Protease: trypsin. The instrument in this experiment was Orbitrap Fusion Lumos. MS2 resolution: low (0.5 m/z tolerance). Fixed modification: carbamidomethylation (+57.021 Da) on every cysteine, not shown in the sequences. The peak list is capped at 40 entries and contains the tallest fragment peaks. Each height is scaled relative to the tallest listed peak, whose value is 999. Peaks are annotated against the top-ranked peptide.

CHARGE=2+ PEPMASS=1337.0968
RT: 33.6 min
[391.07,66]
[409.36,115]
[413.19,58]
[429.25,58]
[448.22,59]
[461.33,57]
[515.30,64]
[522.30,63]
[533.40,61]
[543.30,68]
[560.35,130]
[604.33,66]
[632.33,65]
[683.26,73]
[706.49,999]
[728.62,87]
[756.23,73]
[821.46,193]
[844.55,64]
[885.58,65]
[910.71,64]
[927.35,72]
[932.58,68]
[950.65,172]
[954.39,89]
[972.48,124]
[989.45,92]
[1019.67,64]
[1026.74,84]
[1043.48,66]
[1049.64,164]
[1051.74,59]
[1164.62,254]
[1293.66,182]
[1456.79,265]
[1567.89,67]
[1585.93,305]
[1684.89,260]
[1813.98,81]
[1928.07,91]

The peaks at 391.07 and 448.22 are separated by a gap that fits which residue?
The gap comes to 57.15. The residue that fits is glycine (G), residue mass 57.02.

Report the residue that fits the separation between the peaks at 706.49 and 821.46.
A residue mass of 115.03, that of aspartate (D), matches the observed gap of 114.97.

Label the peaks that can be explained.
409.36 y3 +YVK | 522.30 y4 +I | 706.49 y6 +PS | 821.46 y7 +D | 950.65 y8 +E | 1049.64 y9 +V | 1164.62 y10 +D | 1293.66 y11 +E | 1456.79 y12 +Y | 1585.93 y13 +E | 1684.89 y14 +V | 1813.98 y15 +E | 1928.07 y16 +N | 391.07 b3 +CET | 448.22 b4 +G | 632.33 b6 +LA | 989.45 b9 +NNE | 932.58 y8-H2O | 1567.89 y13-H2O | 543.30 b5-H2O | 972.48 b9-NH3 | 533.40 a5 | 604.33 a6

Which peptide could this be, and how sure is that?
CETGLANNEVEYEDVEDPSIYVK
Conf.: 99%

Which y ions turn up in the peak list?
y3, y4, y6, y7, y8, y9, y10, y11, y12, y13, y14, y15 and y16.

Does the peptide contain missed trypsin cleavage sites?
Missed cleavages: none.

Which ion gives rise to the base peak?
The ion y6 accounts for m/z 706.49: the last 6 residues (PSIYVK), charge 1+.

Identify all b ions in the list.
b3, b4, b6 and b9.